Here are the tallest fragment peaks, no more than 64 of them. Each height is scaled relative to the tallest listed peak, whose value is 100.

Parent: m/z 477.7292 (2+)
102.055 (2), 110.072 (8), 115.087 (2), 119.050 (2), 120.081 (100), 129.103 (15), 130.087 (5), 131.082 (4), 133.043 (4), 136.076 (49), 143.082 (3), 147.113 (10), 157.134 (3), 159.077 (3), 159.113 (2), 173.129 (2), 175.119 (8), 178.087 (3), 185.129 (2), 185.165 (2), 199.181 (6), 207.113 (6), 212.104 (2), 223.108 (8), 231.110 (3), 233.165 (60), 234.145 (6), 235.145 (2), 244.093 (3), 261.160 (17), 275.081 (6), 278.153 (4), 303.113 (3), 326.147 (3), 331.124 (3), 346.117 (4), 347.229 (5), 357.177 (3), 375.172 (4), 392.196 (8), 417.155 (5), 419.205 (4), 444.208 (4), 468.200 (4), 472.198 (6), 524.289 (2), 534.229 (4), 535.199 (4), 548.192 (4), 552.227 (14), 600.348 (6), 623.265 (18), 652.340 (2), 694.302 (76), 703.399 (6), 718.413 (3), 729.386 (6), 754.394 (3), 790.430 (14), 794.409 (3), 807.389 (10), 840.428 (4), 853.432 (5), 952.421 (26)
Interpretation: FLAAC[+57.0215]NMK
ID confidence: 99%
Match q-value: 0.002; Taxon: Trypanosoma brucei; Neutral mass: 953.444 Da
Fragment ions:
mz,ion
115.087,int AA-CO
120.081,F immonium
129.103,y1-H2O
130.087,y1-NH3
133.043,C(cam) immonium
143.082,int AA
147.113,y1
157.134,int LA-CO
185.129,int LA
233.165,a2
261.160,b2
275.081,int C[+57.0215]N
278.153,y2
303.113,int AAC[+57.0215]
346.117,int AC[+57.0215]N
375.172,y3-NH3
392.196,y3
417.155,int AAC[+57.0215]N
535.199,y4-NH3
552.227,y4
623.265,y5
694.302,y6
807.389,y7

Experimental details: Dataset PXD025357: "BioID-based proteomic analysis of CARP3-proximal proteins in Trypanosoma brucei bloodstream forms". Species of origin: Trypanosoma brucei. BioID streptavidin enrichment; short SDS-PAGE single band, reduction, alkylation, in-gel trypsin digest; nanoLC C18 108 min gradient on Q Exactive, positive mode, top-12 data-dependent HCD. Recorded for this sample: material: cells; time: bloodstream form. The proteins had been digested by trypsin. Run on Q Exactive. Processing: isotope clusters collapsed and converted to charge 1; other peaks left as measured.